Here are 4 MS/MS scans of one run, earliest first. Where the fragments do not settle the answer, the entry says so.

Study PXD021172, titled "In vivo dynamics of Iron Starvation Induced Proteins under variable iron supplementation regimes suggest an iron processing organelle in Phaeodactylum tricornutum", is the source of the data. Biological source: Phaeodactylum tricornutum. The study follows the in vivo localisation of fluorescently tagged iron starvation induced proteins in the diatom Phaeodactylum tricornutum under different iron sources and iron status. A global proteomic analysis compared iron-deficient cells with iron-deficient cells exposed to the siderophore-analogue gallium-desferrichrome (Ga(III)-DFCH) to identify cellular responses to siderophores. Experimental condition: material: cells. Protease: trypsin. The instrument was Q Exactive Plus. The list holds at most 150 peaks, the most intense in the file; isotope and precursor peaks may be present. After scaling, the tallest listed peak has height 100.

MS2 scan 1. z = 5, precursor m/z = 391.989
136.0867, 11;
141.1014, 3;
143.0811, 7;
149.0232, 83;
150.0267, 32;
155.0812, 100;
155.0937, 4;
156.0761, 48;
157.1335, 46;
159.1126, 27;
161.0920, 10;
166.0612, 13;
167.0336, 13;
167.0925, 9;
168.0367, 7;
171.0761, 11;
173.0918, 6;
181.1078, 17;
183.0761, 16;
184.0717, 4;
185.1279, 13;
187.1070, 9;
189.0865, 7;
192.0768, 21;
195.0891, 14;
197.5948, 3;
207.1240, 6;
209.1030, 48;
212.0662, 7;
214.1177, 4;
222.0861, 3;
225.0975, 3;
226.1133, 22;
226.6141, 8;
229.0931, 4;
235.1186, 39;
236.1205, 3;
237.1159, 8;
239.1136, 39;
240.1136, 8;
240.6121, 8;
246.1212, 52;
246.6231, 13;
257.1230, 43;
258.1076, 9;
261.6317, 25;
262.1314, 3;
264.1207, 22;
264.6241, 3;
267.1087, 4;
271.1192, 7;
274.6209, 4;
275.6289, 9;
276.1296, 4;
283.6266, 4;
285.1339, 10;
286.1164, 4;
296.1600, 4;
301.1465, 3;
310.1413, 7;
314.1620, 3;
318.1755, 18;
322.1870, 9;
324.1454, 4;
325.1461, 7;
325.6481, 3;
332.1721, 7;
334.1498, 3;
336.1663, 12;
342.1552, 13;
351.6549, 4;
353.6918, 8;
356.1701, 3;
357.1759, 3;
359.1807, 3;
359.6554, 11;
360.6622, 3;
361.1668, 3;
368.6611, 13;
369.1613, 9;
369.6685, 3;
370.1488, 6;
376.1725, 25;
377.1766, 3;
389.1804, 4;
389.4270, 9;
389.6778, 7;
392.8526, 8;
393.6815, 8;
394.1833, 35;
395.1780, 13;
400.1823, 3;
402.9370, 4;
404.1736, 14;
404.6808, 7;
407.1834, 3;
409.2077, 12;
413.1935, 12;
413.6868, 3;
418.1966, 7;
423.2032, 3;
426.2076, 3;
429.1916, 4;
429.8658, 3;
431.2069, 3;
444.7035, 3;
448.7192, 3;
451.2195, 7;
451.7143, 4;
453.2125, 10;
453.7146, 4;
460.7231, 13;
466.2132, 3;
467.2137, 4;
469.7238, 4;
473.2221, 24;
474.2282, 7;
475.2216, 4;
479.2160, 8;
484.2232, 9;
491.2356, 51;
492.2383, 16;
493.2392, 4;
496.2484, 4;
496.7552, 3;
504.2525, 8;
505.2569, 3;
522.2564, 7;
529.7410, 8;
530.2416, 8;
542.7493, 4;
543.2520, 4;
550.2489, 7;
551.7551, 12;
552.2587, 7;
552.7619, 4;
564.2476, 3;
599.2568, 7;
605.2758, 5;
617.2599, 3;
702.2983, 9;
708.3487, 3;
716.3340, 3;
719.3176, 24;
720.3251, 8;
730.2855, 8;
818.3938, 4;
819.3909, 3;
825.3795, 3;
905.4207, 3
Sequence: EALAHFGHSTSVNNPHTH (confidence 0.99)
Explained peaks: 156.08 is y1+ | 173.09 is a2+ | 183.08 is b2-H2O+ | 197.59 is y3++ | 237.12 is y4-H2O++ | 239.11 is y2-H2O+ | 246.12 is y4++ | 246.62 is y4++ M+1 | 257.12 is y2+ | 261.63 is b5++ | 262.13 is b5++ M+1 | 296.16 is b3-H2O+ | 322.19 is internal LAH | 336.17 is y9+++ | 342.16 is internal HFG | 351.65 is y6-NH3++ | 356.17 is internal AHF | 376.17 is y3-H2O+ | 377.18 is y3-H2O+ M+1 | 394.18 is y3+ | 413.19 is internal AHFG | 423.20 is b8-H2O++ | 429.87 is y12+++ | 444.70 is y8-NH3++ | 451.22 is b13+++ | 453.21 is y8++ | 453.71 is y8++ M+1 | 473.22 is y4-H2O+ | 474.23 is y4-H2O+ M+1 | 479.22 is internal HFGH | 491.24 is y4+ | 492.24 is y4+ M+1 | 493.24 is y4+ M+2 | 504.25 is b5-H2O+ | 505.26 is b5-H2O+ M+1 | 522.26 is b5+ | 605.28 is y5+ | 702.30 is y6-NH3+ | 708.35 is b7-H2O+ | 719.32 is y6+ | 720.33 is y6+ M+1 | 818.39 is y7+ | 819.39 is y7+ M+1 | 905.42 is y8+

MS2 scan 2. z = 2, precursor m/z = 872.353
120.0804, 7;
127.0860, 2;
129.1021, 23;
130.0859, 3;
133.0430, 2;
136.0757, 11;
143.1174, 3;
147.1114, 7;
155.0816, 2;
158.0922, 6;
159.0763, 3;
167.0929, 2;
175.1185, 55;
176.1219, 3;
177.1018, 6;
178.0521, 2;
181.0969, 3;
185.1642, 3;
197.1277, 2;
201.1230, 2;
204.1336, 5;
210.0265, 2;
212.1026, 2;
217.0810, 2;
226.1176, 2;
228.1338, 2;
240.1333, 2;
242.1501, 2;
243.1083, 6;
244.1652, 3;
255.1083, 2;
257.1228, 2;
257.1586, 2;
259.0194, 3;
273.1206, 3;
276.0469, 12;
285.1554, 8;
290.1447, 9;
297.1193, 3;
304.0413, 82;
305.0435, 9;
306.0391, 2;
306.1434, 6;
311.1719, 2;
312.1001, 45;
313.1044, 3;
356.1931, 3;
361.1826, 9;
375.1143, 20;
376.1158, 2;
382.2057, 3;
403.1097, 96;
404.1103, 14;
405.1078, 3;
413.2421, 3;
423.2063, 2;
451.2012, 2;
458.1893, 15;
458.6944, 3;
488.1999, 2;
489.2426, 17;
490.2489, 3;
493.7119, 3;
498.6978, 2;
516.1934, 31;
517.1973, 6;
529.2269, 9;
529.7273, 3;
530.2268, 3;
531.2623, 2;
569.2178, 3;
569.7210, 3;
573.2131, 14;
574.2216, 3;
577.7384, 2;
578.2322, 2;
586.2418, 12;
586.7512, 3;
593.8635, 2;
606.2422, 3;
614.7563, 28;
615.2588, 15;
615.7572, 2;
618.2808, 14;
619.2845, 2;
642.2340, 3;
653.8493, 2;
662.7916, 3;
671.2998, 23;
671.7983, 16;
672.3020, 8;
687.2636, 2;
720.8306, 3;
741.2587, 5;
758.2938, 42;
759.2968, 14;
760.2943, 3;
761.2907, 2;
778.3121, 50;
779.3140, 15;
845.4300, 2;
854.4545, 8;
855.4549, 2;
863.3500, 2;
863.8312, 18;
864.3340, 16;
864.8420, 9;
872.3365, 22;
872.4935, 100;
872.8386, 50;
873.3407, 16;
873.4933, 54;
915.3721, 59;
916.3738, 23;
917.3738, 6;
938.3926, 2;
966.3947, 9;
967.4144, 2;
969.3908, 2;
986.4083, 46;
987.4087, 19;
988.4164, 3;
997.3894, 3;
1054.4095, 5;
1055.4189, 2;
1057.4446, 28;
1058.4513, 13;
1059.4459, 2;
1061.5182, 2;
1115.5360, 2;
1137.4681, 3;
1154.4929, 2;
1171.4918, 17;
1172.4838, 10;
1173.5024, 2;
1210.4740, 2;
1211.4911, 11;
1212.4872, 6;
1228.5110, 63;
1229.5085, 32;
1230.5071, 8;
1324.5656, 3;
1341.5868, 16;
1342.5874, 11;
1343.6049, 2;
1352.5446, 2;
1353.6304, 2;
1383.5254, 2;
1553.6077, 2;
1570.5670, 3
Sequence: not identified

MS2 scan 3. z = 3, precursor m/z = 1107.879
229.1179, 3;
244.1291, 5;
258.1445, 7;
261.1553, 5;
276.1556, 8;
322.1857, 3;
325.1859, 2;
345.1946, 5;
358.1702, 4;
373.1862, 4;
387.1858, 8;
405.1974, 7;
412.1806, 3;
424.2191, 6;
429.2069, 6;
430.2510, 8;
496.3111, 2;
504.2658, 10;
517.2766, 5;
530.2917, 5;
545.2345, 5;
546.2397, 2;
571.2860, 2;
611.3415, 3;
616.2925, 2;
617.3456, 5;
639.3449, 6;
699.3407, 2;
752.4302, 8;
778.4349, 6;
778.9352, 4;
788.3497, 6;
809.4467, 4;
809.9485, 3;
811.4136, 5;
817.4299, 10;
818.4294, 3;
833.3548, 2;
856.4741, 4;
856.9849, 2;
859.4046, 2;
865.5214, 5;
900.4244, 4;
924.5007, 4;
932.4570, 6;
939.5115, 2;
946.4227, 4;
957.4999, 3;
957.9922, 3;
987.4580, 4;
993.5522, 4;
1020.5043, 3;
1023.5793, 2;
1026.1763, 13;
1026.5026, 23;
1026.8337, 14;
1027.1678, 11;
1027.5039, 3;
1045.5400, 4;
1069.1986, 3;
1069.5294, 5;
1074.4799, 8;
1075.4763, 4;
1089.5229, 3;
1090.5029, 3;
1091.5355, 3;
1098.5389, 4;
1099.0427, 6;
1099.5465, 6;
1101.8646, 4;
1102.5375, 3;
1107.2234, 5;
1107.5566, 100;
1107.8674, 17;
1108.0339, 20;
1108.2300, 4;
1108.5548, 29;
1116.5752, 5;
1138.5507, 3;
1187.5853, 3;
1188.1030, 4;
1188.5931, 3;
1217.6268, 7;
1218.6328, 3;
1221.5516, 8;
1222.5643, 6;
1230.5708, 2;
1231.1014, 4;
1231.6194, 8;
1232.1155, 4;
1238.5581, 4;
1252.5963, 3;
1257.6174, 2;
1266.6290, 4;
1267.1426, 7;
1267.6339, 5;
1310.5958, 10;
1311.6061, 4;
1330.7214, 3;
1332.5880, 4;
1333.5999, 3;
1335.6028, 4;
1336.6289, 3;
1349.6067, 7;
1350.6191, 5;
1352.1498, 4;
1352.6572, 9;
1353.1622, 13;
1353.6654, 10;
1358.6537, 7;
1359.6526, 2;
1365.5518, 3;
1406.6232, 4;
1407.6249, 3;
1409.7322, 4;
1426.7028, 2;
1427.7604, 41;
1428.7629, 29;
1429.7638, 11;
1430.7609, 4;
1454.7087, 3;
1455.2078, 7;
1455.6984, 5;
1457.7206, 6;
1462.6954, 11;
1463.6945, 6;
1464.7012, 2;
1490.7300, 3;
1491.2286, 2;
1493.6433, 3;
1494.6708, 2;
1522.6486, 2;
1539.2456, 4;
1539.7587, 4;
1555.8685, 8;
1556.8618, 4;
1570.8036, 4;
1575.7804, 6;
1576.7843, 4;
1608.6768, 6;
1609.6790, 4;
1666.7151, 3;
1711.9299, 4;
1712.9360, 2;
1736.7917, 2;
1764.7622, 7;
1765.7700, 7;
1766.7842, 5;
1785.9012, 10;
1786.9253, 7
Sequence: DKPAGFGDASGSSSAASDGVKPLTAIDAEIVEEK picked at isotope +2 (confidence 0.99)
Explained peaks: 229.12 is internal ID | 244.13 is b2+ | 258.14 is y2-H2O+ | 276.16 is y2+ | 373.19 is internal PAGF | 387.19 is y3-H2O+ | 405.20 is y3+ | 496.31 is internal PLTAI | 504.27 is y4+ | 545.23 is internal PAGFGD | 546.24 is internal PAGFGD M+1 | 611.34 is internal PLTAID | 617.35 is y5+ | 778.43 is y14++ | 778.94 is y14++ M+1 | 788.35 is b8+ | 817.43 is y7+ | 818.43 is y7+ M+1 | 833.35 is b19++ | 856.47 is y16++ | 859.40 is b9+ | 932.46 is y8+ | 946.42 is b10+ | 957.50 is y18++ | 1045.54 is y9+ | 1102.54 is b24++ | 1116.58 is y10+ | 1187.59 is y24++ | 1217.63 is y11+ | 1218.63 is y11+ M+1 | 1231.10 is y25++ | 1257.62 is y26-H2O++ | 1266.63 is y26++ | 1330.72 is y12+ | 1335.60 is b15+ | 1352.15 is b29++ | 1352.66 is y28++ | 1353.16 is y28++ M+1 | 1353.67 is y28++ M+2 | 1406.62 is b16+ | 1407.62 is b16+ M+1 | 1409.73 is y13-H2O+ | 1427.76 is y13+ | 1428.76 is y13+ M+1 | 1429.76 is y13+ M+2 | 1430.76 is y13+ M+3 | 1454.71 is y30++ | 1455.21 is y30++ M+1 | 1455.70 is y30++ M+2 | 1493.64 is b17+ | 1555.87 is y14+ | 1556.86 is y14+ M+1 | 1608.68 is b18+ | 1609.68 is b18+ M+1 | 1711.93 is y16+ | 1712.94 is y16+ M+1 | 1764.76 is b20+ | 1765.77 is b20+ M+1 | 1766.78 is b20+ M+2

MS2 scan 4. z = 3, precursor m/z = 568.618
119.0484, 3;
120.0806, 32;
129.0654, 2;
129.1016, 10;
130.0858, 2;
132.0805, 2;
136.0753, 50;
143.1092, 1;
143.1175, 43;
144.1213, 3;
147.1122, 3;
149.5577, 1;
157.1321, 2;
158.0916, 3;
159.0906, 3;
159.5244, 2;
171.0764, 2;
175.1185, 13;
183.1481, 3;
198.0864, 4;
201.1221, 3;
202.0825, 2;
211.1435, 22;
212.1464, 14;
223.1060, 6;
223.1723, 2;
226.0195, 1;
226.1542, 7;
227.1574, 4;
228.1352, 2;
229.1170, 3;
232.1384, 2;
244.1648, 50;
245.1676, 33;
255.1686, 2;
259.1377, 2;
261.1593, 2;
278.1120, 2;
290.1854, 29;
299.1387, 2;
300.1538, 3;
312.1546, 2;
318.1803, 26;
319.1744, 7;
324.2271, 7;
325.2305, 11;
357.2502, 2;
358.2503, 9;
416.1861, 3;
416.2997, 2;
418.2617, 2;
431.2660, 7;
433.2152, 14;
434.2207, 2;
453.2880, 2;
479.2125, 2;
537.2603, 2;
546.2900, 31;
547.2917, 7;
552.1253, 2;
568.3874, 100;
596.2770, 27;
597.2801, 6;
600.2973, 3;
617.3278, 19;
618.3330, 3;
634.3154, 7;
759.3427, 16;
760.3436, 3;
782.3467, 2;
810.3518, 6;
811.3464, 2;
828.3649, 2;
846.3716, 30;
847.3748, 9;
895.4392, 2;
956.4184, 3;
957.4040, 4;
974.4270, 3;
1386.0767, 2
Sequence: (+57.02)-IFLDALQSYYNSGR (confidence 0.75)
Explained peaks: 120.08 is immonium F | 136.08 is immonium Y | 143.12 is a1+ | 144.12 is a1+ M+1 | 158.09 is y1-NH3+ | 175.12 is y1+ | 201.12 is internal LD-CO | 202.08 is internal NS | 229.12 is internal LD | 232.14 is y2+ | 261.16 is internal FL | 278.11 is internal YN | 290.19 is a2+ | 300.15 is internal LDA | 318.18 is b2+ | 319.17 is y3+ | 416.19 is y4-NH3+ | 431.27 is b3+ | 433.22 is y4+ | 434.22 is y4+ M+1 | 546.29 is b4+ | 547.29 is b4+ M+1 | 596.28 is y5+ | 597.28 is y5+ M+1 | 617.33 is b5+ | 618.33 is b5+ M+1 | 759.34 is y6+ | 760.34 is y6+ M+1 | 828.36 is y7-H2O+ | 846.37 is y7+ | 847.37 is y7+ M+1 | 956.42 is y8-H2O+ | 957.40 is y8-NH3+ | 974.43 is y8+